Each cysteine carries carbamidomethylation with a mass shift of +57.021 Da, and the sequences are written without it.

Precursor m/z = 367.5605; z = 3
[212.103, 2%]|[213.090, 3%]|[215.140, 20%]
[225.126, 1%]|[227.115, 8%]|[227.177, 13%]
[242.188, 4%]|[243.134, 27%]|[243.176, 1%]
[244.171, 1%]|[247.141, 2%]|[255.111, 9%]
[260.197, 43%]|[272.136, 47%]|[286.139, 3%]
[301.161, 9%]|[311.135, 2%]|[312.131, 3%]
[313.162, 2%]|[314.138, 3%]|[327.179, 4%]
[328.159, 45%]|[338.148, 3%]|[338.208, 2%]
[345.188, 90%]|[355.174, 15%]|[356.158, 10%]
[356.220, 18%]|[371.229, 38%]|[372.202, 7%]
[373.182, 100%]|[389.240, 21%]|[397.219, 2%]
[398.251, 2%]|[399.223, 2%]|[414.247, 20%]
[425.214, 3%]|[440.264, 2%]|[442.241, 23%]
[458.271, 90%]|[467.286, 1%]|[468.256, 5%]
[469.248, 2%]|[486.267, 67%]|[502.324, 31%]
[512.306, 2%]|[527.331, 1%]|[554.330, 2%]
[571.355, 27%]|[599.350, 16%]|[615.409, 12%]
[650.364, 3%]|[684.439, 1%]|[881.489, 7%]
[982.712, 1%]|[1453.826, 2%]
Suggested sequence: EIKIDNKLK (fairly confident)
Precursor mass error: -0.4 ppm
Intensity explained: 17%
Bonds covered: 4 of 8
Protein match: Nuclear GTP-binding protein NUG1 (NUG1, P40010)
Position in protein: 325-333
Protein's organism: Saccharomyces cerevisiae
Precursor neutral mass: 1099.660 Da
Annotated peaks: {"260.197": "y2", "371.229": "b3", "243.134": "b2", "215.140": "a2", "599.350": "b5", "242.188": "y2-H2O", "225.126": "b2-H2O", "467.286": "b4-NH3"}

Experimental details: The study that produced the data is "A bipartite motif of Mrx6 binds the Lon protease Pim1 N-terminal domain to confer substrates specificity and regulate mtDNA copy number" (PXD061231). The sample material stems from Saccharomyces cerevisiae. Recorded for this sample: material: mitochondria. Digest: trypsin. Measurements were performed with impact II as the instrument. The peak lists were processed by MaxQuant, which moves fragments of known charge to their 1+ m/z.